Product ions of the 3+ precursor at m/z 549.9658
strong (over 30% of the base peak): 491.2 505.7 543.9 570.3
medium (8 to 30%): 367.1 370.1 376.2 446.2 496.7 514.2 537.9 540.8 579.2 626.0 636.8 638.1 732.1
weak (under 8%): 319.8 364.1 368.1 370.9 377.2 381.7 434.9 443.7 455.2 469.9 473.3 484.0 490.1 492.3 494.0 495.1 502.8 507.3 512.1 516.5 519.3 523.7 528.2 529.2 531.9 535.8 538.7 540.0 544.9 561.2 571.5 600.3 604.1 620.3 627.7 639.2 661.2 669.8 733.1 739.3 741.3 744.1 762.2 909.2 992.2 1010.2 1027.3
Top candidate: [TMT6plex]-VNSMTFTFDK[TMT6plex]
Match confidence: high
Could also be: nothing close
PTMs: a TMT 6/10/11-plex tag on the N-terminus and a TMT 6/10/11-plex tag on K10 | Chemical formula: C69[13C]8H120N14[15N]2O21S | Monoisotopic mass: 1646.8744 Da | Mass error: +0.7 ppm | Intensity explained: 75% | Bonds covered: 6 of 9 | Protein: BOS complex subunit NOMO1 (Nomo1, Q6GQT9) | Species: Mus musculus | Observed mass: 1646.876 Da
Matched peaks: 376.2 y1, 491.2 y2, 638.1 y3, 319.8 y3++, 739.3 y4, 370.1 y4++, 443.7 y5++, 661.2 b4, 762.2 b5, 909.2 b6, 455.2 b6++, 1010.2 b7, 505.7 b7++, 579.2 b8++, 636.8 b9++, 512.1 b3-H2O, 446.2 b6-H2O++, 496.7 b7-H2O++, 570.3 b8-H2O++, 627.7 b9-H2O++, 543.9 p-H2O+++, 377.2 y1 isotope, 492.3 y2 isotope, 639.2 y3 isotope

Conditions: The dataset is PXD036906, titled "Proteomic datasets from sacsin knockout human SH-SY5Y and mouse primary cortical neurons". Sample from Mus musculus. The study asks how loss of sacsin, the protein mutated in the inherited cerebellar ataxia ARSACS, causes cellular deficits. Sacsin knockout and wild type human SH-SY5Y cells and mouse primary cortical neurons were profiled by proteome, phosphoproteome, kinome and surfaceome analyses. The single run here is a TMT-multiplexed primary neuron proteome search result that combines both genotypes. The peptides come from proteins digested with trypsin. Fragmentation type: CID. Fragments were measured at unit resolution, so match them within 0.5 m/z.